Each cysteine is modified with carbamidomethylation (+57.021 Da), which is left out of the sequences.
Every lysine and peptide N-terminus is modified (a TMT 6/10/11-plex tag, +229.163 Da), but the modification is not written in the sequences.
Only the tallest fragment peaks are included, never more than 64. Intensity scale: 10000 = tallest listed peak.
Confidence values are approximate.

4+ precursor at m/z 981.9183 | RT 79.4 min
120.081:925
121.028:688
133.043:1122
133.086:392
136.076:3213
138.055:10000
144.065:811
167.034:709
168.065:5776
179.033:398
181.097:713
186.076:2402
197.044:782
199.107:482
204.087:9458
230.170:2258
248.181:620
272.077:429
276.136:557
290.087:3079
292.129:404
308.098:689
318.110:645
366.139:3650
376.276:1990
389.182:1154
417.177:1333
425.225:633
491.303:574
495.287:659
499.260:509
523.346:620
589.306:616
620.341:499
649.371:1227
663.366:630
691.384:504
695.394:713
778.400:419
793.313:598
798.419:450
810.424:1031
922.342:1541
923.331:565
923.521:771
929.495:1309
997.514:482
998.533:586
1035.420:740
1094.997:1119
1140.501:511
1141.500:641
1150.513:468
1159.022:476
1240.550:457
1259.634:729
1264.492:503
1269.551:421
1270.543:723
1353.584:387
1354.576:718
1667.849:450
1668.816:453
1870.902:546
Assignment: CQCDELCSYYQSCCADFMAECKPQVTR
Certainty: toss-up, 60%
Measured neutral mass: 3923.644 Da
Fragment annotation: y11(2+) = 798.42, y16(2+) = 1095.00, y17(2+) = 1159.02, y18(2+) = 1240.55, b4 = 793.31, b5 = 922.34, y17-17(2+) = 1150.51, b8-18 = 1264.49, immonium F = 120.08, immonium C(cam) = 133.04, immonium Y = 136.08, intact tag = 230.17

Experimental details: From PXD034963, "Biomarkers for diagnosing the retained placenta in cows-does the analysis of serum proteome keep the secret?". The sample was sourced from Bos taurus. Serum proteins (35 µg) reduced with DTT, alkylated with iodoacetamide, acetone-precipitated, trypsin-digested, TMT sixplex labelled with pooled internal standard; nanoLC on C18 50 cm column, 120 min gradient, Q Exactive DDA. Protease used: trypsin. Data were collected on Q Exactive.